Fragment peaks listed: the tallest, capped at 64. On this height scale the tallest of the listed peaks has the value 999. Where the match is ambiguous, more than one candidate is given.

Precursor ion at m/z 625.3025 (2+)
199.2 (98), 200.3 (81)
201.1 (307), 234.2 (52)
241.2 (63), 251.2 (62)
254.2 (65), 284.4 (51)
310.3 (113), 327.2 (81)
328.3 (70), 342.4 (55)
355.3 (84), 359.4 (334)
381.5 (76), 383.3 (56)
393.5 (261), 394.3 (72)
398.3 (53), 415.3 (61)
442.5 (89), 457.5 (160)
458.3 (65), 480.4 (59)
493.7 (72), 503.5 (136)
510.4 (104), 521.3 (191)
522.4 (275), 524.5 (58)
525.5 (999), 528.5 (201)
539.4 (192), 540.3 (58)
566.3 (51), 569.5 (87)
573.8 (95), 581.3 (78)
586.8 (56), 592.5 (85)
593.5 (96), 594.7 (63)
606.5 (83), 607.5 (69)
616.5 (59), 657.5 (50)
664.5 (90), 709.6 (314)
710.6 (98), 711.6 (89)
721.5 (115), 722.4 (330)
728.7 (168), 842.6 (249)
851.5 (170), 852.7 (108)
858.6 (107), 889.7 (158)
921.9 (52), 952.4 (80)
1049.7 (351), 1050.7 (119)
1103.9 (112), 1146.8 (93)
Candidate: LSPTEEAQ[+0.9840]M[+15.9949]VK (confidence 0.95)
Mods: deamidation on Q8 and oxidation on M9; Monoisotopic mass: 1248.5908 Da; Bonds covered: 7 of 10; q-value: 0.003; Protein: L-lactate dehydrogenase (Ldhal6b, Q8BVP2)
Peak annotations:
525.5: y9++
1049.7: y9
722.4: y6
201.1: b2
522.4: y4
393.5: y3
528.5: b5
851.5: y7
728.7: b7
1050.7: y9 isotope
1103.9: b10
852.7: y7 isotope
510.4: b5-H2O
593.5: y5
381.5: b4-H2O
394.3: y3 isotope
616.5: precursor-H2O++
657.5: b6

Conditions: The sample material stems from Mus musculus. The sample was digested using trypsin. Setup: LTQ Orbitrap Elite, CID. Fragment masses are of low resolution, good to about 0.5 m/z.